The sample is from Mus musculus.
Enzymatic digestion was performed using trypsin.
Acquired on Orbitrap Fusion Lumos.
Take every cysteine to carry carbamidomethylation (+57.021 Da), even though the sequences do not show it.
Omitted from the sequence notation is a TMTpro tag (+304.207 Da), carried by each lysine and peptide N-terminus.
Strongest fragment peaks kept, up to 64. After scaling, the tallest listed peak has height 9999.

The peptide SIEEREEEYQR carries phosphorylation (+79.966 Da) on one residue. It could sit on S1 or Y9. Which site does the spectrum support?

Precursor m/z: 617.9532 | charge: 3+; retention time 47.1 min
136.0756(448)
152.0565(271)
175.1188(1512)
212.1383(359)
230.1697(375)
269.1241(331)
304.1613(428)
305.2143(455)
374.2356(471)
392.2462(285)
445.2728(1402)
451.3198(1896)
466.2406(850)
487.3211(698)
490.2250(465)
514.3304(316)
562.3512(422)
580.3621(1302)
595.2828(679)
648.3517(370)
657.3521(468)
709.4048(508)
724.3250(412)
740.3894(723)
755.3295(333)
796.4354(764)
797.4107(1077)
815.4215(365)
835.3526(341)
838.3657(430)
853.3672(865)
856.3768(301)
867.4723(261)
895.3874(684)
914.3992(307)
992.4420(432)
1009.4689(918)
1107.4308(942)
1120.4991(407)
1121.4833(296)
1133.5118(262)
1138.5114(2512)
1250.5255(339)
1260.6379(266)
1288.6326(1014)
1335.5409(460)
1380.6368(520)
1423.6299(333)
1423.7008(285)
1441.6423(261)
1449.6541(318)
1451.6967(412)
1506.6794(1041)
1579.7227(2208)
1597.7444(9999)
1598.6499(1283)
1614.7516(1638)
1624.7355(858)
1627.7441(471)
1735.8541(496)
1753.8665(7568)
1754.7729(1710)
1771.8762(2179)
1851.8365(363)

The ions y6 at 853.3672, y7 at 1009.4689 and y8 at 1138.5114 fit S1 and not Y9. The location is S1: S(+79.97)IEEREEEYQR.

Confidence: 99%
Peak labels:
imm. Y	136.0756
y1	175.1188
cleaved tag	305.2143
y3	466.2406
b2-H3PO4	487.3211
y4	595.2828
y5	724.3250
y6-H2O	835.3526
y6	853.3672
y7-NH3	992.4420
y7	1009.4689
y8-H2O	1120.4991
y8-NH3	1121.4833
y8	1138.5114
y9-NH3	1250.5255
b8-H3PO4	1288.6326
y10	1380.6368
b9-H3PO4	1451.6967
prec	1851.8365